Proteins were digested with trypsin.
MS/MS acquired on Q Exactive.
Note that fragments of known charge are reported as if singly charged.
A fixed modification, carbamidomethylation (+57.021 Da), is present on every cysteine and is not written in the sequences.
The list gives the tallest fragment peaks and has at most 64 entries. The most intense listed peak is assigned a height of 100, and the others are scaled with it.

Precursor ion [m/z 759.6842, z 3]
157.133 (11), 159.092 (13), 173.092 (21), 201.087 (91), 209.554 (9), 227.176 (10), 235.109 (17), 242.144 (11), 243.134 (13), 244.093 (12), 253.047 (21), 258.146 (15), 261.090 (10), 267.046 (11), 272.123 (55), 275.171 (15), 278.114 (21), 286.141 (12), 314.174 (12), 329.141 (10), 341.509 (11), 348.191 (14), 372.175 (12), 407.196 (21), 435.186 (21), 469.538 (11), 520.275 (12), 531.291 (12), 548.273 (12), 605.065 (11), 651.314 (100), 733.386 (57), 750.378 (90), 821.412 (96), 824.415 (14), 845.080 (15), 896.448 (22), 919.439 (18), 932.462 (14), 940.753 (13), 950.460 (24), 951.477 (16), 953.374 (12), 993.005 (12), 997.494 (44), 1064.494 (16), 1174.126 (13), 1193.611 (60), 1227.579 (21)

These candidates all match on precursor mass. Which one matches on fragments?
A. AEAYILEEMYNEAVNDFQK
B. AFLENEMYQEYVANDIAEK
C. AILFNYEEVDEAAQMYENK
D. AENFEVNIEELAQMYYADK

The answer is AEAYILEEMYNEAVNDFQK, option A.

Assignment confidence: secure
Assignments: 173.092 is a2, 201.087 is b2, 227.176 is internal-IL, 235.109 is internal-AY, 243.134 is internal-LE, 244.093 is internal-NE, 258.146 is y2-NH3, 261.090 is internal-EM, 272.123 is b3, 275.171 is y2, 278.114 is internal-YN, 348.191 is internal-AYI, 372.175 is internal-LEE, 435.186 is b4, 520.275 is a5, 548.273 is b5, 651.314 is y5, 750.378 is y6, 821.412 is y7, 919.439 is b8, 932.462 is y8-H2O, 950.460 is y8, 1064.494 is y9, 1227.579 is y10